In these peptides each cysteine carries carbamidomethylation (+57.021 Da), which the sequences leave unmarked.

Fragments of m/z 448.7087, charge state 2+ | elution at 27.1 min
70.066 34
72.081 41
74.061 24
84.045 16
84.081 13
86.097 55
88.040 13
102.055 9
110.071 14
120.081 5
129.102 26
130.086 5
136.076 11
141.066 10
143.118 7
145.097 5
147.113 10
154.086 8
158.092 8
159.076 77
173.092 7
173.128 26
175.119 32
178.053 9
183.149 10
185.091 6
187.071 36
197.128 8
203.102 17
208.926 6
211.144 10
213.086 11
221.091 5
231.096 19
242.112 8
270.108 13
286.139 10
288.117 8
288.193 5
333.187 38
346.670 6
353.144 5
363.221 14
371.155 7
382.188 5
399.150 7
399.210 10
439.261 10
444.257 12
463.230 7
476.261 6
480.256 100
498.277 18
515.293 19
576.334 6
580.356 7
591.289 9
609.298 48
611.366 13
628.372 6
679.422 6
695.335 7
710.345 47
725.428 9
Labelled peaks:
* 74.061 = imm(T)
* 84.045 = imm(E-H2O)
* 88.040 = a1+
* 102.055 = imm(E)
* 120.081 = imm(F)
* 145.097 = int AT-CO
* 158.092 = y1-NH3+
* 159.076 = a2+
* 173.092 = int AT
* 175.119 = y1+
* 187.071 = b2+
* 203.102 = int TE-CO
* 213.086 = int TE-H2O
* 231.096 = int TE
* 270.108 = b3-H2O+
* 288.117 = b3+
* 333.187 = y3+
* 346.670 = y6-H2O++
* 382.188 = y7-H2O++
* 399.150 = b4-H2O+
* 463.230 = y4-NH3+
* 480.256 = y4+
* 591.289 = y5-H2O+
* 609.298 = y5+
* 710.345 = y6+
First choice: DATEFGTR, high
Modifications: none | Molecular formula: C37H57N11O15 | Calculated monoisotopic mass: 895.4036 Da | Precursor error: -0.8 ppm | Intensity explained: 54% | Backbone bonds with an ion: 5 of 7 | From protein: Aspartyl/glutamyl-tRNA(Asn/Gln) amidotransferase subunit B (gatB, A0A9R0NT65) | Organism: Amycolatopsis mediterranei | Precursor neutral mass: 895.403 Da

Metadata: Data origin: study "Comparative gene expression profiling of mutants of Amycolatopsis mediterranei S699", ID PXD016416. Taxon: Amycolatopsis mediterranei S699. Cells lysed in SDS/DTT buffer with heat-freeze cycles and bead beating, acetone/TCA precipitation, trypsin digestion (in-solution or in-gel), nanoLC C18 reversed-phase with data-dependent MS/MS on an Orbitrap. Cleavage enzyme: trypsin. The peptides were measured on Q Exactive.